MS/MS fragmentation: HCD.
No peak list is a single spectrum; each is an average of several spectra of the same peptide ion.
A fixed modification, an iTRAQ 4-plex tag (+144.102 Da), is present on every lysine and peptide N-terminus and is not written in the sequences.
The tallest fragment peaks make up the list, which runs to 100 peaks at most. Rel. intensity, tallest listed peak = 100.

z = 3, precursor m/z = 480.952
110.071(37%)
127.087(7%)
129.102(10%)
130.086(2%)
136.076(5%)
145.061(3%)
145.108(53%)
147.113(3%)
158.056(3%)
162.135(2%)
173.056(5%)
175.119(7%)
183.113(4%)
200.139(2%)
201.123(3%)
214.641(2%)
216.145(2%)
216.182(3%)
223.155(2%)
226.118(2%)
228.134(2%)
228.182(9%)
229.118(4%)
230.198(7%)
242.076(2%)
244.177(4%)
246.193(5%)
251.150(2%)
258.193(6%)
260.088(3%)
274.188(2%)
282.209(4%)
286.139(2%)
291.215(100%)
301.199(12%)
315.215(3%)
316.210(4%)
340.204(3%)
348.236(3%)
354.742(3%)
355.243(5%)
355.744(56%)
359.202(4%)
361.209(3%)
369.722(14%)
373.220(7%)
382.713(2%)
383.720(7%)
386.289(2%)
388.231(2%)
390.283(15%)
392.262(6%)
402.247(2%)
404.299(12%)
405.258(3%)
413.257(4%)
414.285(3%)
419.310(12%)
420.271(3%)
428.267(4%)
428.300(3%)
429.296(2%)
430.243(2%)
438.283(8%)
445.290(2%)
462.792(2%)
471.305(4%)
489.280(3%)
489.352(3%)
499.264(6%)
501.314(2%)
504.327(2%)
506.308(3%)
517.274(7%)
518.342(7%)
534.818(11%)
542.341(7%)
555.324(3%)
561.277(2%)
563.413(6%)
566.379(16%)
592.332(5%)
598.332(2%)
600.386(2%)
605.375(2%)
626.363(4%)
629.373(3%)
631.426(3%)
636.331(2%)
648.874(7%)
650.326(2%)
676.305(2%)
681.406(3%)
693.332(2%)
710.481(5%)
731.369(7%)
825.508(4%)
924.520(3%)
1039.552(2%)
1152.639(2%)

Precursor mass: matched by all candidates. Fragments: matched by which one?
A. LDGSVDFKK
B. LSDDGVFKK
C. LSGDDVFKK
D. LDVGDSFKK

The answer is A.

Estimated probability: 99%
Fragment assignments: {"291.215": "y1", "563.413": "y2", "282.209": "y2²⁺", "710.481": "y3", "355.744": "y3²⁺", "825.508": "y4", "413.257": "y4²⁺", "462.792": "y5²⁺", "506.308": "y6²⁺", "534.818": "y7²⁺", "592.332": "y8²⁺", "258.193": "b1", "373.220": "b2", "430.243": "b3", "517.274": "b4", "731.369": "b6", "274.188": "y1-NH3", "499.264": "b4-H2O", "598.332": "b5-H2O", "230.198": "a1", "402.247": "a3", "489.280": "a4", "242.076": "int. DGS-H2O", "260.088": "int. DGS", "145.108": "tag ion"}